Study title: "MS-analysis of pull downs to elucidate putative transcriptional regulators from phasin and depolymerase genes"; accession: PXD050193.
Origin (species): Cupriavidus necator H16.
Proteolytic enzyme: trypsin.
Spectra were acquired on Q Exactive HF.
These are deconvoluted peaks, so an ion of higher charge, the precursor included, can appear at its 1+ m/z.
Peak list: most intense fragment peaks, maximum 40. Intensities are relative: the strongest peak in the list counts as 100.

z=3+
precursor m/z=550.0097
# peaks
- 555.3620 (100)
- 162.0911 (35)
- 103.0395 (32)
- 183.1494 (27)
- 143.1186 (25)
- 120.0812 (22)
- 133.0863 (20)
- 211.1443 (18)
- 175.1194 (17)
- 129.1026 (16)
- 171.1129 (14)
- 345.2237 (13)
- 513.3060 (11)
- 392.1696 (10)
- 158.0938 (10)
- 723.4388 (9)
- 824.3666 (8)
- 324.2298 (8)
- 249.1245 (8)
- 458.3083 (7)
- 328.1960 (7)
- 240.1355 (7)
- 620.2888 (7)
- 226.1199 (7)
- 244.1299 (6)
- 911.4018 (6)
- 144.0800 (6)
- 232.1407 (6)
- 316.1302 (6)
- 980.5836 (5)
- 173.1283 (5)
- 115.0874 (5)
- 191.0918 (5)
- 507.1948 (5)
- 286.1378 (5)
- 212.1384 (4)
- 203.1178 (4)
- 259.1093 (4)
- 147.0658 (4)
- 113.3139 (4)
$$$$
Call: AVDKVPLLGSIPILGR [99%]
PTMs: none
Molecular formula: C76H134N20O20
Matched intensity: 56%
Backbone bonds with an ion: 10 of 15
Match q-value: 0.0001
Order not fixed by the main ion series: A1-V2, K4-V5, P6-L7, L8-S10
Assignments:
555.3620 y5
183.1494 internal PL-CO
143.1186 a2
211.1443 internal PL
175.1194 y1
171.1129 b2
345.2237 y3
513.3060 b5
158.0938 y1-NH3
723.4388 b7
324.2298 internal PLL
458.3083 y4
328.1960 y3-NH3
244.1299 internal DK
232.1407 y2
980.5836 b10
286.1378 b3